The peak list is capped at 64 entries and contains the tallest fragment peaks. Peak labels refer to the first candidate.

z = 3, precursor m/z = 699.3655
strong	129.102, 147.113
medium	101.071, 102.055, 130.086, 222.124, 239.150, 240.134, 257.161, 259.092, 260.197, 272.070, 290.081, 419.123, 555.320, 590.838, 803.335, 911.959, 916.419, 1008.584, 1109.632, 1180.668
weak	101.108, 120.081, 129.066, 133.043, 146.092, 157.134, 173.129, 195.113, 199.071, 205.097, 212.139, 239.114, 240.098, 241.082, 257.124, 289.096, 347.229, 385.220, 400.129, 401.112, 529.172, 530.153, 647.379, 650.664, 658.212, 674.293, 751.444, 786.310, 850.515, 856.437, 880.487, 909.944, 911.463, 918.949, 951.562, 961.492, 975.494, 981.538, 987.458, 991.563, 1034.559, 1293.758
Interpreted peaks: 101.071 Q immonium, 101.108 a1, 102.055 E immonium, 120.081 b2-H2O 2+, 129.102 y1-H2O, 130.086 y1-NH3, 133.043 C(cam) immonium, 147.113 y1, 239.150 b2-H2O, 240.134 b2-NH3, 241.082 internal EE-H2O, 257.124 internal QQ, 257.161 b2, 259.092 internal EE, 260.197 y2, 272.070 internal C(+57.02)E-H2O, 289.096 internal QC(+57.02), 290.081 internal C(+57.02)E, 347.229 y3, 385.220 b3, 401.112 internal C(+57.02)EE-H2O, 419.123 internal C(+57.02)EE, 555.320 y10 2+, 590.838 y11 2+, 647.379 y12 2+, 674.293 b5, 751.444 y6, 786.310 b6-NH3, 803.335 b6, 850.515 y7, 856.437 y15 2+, 909.944 b16-H2O 2+, 911.463 y16-H2O 2+, 911.959 y16-NH3 2+, 916.419 b7, 918.949 b16 2+, 951.562 y8, 975.494 b17 2+, 987.458 b8, 991.563 y9-NH3, 1008.584 y9, 1109.632 y10, 1180.668 y11, 1293.758 y12
Sequence: KQQC(+57.02)EELATGTVRTFSLK (confidence 0.99)
PTMs: carbamidomethylation on C4; Molecular formula: C89H150N26O30S; Precursor error: +0.7 ppm; Intensity explained: 83%; Measured neutral mass: 2095.075 Da; Order not shown by the fragments: K1-Q2, C4-E5, R13-F15

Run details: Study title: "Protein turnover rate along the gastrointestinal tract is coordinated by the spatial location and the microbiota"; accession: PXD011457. The sample is from Mus musculus. Sample conditions: fraction: SAX fraction pH 11. For digestion, trypsin was used. Peptides were fragmented with HCD.